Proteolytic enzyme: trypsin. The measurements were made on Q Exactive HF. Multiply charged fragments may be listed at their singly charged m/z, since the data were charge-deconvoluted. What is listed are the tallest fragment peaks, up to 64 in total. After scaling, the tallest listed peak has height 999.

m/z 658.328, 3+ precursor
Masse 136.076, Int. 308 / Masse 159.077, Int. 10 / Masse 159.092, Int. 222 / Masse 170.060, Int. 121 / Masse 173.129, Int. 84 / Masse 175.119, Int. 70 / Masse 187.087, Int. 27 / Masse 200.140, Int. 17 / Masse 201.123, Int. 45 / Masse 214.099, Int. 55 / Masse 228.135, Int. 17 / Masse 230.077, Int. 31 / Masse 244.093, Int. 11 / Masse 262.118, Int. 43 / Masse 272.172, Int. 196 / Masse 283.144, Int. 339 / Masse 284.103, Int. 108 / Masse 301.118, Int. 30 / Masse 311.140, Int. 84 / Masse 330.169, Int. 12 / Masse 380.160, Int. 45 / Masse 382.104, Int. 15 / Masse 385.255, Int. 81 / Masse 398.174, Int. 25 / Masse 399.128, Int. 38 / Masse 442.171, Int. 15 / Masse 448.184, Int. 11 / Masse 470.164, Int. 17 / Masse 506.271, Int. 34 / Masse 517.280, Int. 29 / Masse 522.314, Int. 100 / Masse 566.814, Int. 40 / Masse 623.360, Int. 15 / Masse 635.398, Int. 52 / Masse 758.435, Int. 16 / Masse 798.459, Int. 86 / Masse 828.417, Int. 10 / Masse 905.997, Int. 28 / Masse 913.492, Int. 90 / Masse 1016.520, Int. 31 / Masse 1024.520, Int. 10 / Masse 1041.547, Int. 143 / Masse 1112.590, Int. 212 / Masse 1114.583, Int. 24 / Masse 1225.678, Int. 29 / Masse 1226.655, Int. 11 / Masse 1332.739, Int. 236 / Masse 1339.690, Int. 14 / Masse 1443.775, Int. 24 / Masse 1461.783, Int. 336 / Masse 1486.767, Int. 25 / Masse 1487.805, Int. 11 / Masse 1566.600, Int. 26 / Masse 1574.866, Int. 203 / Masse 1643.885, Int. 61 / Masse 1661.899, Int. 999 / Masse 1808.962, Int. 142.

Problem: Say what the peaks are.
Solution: 175.119 -> y1, 272.172 -> y2, 385.255 -> y3, 522.314 -> y4, 635.398 -> y5, 798.459 -> y6, 913.492 -> y7, 1041.547 -> y8, 1112.590 -> y9, 1225.678 -> y10, 1339.690 -> y11, 1486.767 -> y12, 1024.520 -> y8-NH3, 828.417 -> y14-NH3++, 284.103 -> b2-NH3, 399.128 -> b3-NH3, 470.164 -> b4-NH3, 448.184 -> int NDAF, 136.076 -> Y immonium, 159.092 -> W immonium

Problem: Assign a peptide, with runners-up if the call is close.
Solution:
#1 WNDAFNLAQDYLHIPR 99%